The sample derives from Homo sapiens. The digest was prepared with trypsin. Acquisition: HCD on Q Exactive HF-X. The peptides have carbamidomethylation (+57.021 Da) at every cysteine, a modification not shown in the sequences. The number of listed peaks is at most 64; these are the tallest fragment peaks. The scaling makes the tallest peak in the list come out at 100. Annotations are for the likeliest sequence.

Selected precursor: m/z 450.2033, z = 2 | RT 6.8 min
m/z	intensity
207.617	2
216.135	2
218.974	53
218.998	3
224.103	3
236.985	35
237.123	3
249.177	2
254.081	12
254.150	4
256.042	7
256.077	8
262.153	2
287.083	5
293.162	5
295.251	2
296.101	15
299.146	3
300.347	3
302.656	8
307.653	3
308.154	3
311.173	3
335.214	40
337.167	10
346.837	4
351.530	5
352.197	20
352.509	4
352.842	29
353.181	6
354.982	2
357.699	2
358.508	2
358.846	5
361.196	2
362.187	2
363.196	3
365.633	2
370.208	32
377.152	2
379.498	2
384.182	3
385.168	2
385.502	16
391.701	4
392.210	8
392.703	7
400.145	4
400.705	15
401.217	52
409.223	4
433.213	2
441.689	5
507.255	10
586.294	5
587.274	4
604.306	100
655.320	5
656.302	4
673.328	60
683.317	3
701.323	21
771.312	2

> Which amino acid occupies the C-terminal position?
That is arginine (R).

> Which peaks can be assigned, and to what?
604.306 [y(6)]; 673.328 [y(7)-98]; 401.217 [precursor-98^2]; 352.197 [b(4)-98]; 296.101 [b(2)]; 507.255 [y(5)]; 337.167 [y(7)-98^2]; 302.656 [y(6)^2]; 441.689 [precursor-17^2]; 586.294 [y(6)-18]; 587.274 [y(6)-17]; 363.196 [y(3)]; 377.152 [y(7)-18^2]; 771.312 [y(7)]; 262.153 [y(2)]

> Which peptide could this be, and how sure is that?
KS[Phospho]PGSTSR
Confidence: 0.99
Other possibilities: -

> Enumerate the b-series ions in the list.
b2.

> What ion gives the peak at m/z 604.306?
m/z 604.306 is y(6): the last 6 residues (PGSTSR), charge 1+.

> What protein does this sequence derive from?
Cyclin-dependent kinase 12 (CDK12, Q9NYV4), residues 264 to 271.